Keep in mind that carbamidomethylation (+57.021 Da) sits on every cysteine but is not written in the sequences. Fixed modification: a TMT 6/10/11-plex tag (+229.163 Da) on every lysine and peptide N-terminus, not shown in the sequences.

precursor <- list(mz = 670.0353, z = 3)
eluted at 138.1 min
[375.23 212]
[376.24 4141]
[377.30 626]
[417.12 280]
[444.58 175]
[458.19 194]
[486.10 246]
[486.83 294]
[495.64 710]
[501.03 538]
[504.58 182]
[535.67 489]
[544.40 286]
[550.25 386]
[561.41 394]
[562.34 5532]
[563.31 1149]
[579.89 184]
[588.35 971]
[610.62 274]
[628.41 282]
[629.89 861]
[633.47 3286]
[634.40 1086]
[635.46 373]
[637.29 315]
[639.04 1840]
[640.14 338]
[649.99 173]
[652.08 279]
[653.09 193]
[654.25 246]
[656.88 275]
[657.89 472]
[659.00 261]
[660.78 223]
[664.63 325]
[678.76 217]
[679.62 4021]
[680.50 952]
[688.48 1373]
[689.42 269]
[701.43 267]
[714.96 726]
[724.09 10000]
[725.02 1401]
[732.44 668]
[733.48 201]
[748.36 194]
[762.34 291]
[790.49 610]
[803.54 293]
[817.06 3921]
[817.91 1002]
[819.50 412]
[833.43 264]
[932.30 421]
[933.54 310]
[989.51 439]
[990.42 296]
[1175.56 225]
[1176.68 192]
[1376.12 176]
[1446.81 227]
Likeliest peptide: TDGSGTALGWTVAWK
How sure: 0.99
Close rivals: none in contention
Chemical formula: C86[13C]8H144N20[15N]2O26
Monoisotopic mass: 2007.0831 Da
Error: +0.5 ppm
Explained intensity: 75%
Protein: Streptavidin (P22629)
Protein positions: 90-104
Termini: one end was not made by the enzyme
Order not shown by the fragments: T1-T6, L8-G9
Fragment assignments: 376.24 is y1; 377.30 is y1 13C; 544.40 is y2-H2O; 562.34 is y2; 563.31 is y2 13C; 588.35 is b10++; 629.89 is b11-H2O++; 633.47 is y3; 634.40 is y3 13C; 639.04 is b11++; 679.62 is b12-H2O++; 688.48 is b12++; 714.96 is b13-H2O++; 724.09 is b13++; 732.44 is y4; 733.48 is y4 13C; 748.36 is b6; 817.06 is b14++; 819.50 is b7; 833.43 is y5; 989.51 is b9; 990.42 is b9 13C; 1175.56 is b10; 1176.68 is b10 13C; 1446.81 is b13

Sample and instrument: The sample is from Homo sapiens. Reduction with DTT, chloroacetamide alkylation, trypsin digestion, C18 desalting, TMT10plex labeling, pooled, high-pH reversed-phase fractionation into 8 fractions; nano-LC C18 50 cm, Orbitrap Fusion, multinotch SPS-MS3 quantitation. enzyme=trypsin. Fragment spectra were generated by CID and measured on Orbitrap Fusion. Expect fragment mass errors of up to 0.5 m/z.